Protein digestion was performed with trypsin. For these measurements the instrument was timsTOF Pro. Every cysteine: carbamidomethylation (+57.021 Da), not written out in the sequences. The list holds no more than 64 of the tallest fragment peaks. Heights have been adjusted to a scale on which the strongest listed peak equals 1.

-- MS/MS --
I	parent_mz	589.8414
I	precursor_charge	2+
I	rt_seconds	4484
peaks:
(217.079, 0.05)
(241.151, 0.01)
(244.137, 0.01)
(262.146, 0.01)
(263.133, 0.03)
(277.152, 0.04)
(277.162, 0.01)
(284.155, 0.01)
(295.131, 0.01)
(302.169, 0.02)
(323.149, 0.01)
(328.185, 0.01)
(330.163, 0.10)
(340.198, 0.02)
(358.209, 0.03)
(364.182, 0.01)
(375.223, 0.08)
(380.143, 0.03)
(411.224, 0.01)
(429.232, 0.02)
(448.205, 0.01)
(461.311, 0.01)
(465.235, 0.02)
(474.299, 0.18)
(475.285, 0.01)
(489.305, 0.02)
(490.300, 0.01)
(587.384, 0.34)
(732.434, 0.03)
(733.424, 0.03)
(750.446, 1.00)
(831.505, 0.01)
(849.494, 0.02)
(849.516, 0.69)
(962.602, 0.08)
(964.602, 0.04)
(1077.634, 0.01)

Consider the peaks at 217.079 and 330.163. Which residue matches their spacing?
Difference 113.084, in line with leucine or isoleucine (L/I) (residue mass 113.084).

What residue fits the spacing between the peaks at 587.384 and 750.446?
With a residue mass of 163.063, tyrosine (Y) matches the gap of 163.062.

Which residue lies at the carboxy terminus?
Arginine [R].

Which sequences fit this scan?
TDIVYIVLSR
Match probability: 0.99

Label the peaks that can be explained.
m/z 217.079: b2
m/z 244.137: y2-H2O
m/z 262.146: y2
m/z 277.152: int YI
m/z 302.169: a3
m/z 328.185: int DIV
m/z 330.163: b3
m/z 358.209: y3-NH3
m/z 411.224: b4-H2O
m/z 429.232: b4
m/z 474.299: y4
m/z 475.285: int VYIV
m/z 489.305: int IVYI
m/z 587.384: y5
m/z 732.434: y6-H2O
m/z 733.424: y6-NH3
m/z 750.446: y6
m/z 831.505: y7-H2O
m/z 849.516: y7
m/z 962.602: y8
m/z 1077.634: y9

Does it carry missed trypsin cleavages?
The peptide contains none.

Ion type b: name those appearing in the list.
b2, b3 and b4.

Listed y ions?
y2, y4, y5, y6, y7, y8 and y9.

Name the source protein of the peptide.
Alpha-2-macroglobulin (LOC113115116, A0A6P6QYB1, Carassius auratus), residues 495 to 504 (not unique: other genes encoding it, 3).